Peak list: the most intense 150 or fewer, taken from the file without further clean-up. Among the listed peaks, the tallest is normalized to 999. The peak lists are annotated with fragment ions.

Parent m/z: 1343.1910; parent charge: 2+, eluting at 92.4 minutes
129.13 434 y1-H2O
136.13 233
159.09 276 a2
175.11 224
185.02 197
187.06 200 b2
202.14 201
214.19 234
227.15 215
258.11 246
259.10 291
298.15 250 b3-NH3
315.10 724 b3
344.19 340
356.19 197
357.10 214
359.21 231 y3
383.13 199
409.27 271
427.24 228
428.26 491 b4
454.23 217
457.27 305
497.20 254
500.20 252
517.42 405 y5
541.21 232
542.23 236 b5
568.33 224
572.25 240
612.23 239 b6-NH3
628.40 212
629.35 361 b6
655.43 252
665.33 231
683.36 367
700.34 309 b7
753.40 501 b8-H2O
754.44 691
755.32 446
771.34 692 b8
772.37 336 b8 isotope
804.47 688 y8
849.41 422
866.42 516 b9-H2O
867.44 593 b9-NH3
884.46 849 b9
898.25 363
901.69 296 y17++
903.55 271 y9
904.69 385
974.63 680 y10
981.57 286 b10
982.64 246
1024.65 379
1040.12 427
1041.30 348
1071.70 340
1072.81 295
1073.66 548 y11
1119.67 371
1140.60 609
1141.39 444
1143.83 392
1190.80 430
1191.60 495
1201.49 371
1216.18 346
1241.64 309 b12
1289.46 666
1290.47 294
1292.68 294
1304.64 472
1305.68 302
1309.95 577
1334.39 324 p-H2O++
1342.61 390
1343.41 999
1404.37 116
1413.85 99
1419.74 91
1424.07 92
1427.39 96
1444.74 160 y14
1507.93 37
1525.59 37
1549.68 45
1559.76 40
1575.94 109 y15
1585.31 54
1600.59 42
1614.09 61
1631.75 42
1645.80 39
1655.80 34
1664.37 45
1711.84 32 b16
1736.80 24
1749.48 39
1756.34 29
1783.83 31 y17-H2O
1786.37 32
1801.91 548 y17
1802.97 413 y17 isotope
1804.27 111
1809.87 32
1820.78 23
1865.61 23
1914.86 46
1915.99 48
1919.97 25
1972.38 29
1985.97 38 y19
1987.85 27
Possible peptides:
#1 GEQINSAALPEMENQVAVSSLSAVIK [firm, 99%]
Modifications: none
Molecular formula: C114H193N31O41S
Calculated monoisotopic mass: 2684.3691 Da
Error: -0.6 ppm
Cleavages seen: 17 of 25
Order taken from the database: G1-E2, E13-Q15, S19-L21, S22-A23, V24-K26

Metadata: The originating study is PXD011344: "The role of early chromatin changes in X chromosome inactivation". Species of origin: Mus musculus. Recorded for this sample: strain: TX1072 female embryonic stem cell line or derived clone; material: embryonic stem cell nuclear extract; extract: anti-FLAG immunoprecipitation, on-bead digest. Digestion was done with trypsin. Spectra were acquired by HCD fragmentation; the instrument was Orbitrap Fusion. Expect fragment mass errors of up to 0.5 m/z.